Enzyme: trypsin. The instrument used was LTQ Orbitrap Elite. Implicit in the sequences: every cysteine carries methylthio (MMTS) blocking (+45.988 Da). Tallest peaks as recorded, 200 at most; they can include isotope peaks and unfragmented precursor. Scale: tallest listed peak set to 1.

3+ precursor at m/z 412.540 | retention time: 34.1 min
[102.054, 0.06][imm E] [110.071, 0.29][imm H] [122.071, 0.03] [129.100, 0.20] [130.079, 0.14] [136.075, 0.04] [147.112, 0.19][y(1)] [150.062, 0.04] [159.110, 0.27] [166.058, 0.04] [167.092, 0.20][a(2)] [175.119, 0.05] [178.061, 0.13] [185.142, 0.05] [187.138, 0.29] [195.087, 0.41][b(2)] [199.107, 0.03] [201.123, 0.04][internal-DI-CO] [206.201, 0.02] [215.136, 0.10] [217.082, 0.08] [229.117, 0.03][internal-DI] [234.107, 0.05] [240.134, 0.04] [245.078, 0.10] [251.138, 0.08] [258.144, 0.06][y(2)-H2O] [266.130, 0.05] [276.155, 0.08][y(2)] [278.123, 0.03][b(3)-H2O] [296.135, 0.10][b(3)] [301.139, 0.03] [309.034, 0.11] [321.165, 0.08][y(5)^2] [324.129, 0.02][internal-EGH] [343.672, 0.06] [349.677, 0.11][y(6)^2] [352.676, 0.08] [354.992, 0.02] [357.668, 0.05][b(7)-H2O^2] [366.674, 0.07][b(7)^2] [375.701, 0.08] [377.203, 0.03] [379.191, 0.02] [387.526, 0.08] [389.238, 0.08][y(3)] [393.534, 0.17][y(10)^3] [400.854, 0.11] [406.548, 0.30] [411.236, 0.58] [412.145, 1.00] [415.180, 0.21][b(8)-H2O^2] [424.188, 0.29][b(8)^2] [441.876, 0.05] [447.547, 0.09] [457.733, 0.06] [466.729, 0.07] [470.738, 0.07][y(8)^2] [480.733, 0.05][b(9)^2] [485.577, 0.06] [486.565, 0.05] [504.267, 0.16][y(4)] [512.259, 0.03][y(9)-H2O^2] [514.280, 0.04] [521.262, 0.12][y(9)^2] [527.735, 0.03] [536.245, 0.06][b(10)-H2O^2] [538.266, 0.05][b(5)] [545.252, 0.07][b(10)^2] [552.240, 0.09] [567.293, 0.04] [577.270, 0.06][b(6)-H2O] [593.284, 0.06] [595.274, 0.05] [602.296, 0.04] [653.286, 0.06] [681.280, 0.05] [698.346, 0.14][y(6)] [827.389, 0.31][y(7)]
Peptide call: GHTIEGHDIEK [almost certain, 99%]
Intensity explained: 42%
Backbone bonds with an ion: 10 of 10
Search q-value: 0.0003
Protein: Jacalin-type lectin domain-containing protein (POCTA_138.1.T0390072, A0A8S1U9U7)
Residues: 59-69
Observed mass: 1234.598 Da
Residues whose order the peaks leave open: none